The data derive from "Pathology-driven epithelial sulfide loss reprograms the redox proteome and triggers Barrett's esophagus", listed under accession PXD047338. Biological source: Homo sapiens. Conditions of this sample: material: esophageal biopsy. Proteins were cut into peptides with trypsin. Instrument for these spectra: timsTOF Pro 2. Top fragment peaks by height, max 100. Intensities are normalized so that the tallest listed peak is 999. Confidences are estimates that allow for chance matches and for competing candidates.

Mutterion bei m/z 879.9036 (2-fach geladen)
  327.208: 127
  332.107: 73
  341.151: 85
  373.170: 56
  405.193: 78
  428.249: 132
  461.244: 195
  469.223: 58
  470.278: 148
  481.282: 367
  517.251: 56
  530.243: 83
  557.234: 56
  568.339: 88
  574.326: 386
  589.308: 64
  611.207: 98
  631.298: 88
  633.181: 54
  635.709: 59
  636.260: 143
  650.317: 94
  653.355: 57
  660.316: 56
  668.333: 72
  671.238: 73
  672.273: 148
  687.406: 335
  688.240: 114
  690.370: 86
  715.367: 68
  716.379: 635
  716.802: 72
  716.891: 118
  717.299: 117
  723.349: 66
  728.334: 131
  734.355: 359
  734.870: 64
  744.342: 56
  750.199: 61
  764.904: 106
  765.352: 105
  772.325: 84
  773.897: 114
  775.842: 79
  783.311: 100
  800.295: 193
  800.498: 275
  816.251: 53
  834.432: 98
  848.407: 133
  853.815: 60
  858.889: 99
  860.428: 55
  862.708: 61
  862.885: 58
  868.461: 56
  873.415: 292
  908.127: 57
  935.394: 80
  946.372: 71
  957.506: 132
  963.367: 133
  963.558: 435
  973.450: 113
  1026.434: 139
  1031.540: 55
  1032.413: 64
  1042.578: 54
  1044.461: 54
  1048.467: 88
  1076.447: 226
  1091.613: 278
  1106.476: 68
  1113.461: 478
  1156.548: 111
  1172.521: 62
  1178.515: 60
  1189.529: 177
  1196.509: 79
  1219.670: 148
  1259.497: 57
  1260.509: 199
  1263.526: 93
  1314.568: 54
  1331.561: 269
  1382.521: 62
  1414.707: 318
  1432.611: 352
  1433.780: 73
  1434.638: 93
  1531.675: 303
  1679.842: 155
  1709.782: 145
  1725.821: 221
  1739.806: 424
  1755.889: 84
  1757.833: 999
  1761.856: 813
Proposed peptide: NLVTAFSNM(+15.99)DDM(+15.99)LQK
Confidence: 99%
Molecular formula: C73H119N19O27S2; Calculated monoisotopic mass: 1757.7964 Da; Protein match: Collagen alpha-1(XV) chain (COL15A1, P39059); Taxon: Homo sapiens; Observed mass: 1757.793 Da; Stretches of unproven order: N1-L2, N8-M9, D11-K15
Annotation: {"327.208": "b3", "428.249": "b4", "481.282": "b5-18", "557.234": "y9(2+)", "650.317": "y5", "715.367": "b7-18", "716.802": "y12(2+)", "717.299": "y12(2+) M+1", "765.352": "y6", "1026.434": "y8", "1113.461": "y9", "1260.509": "y10", "1331.561": "y11", "1432.611": "y12", "1531.675": "y13"}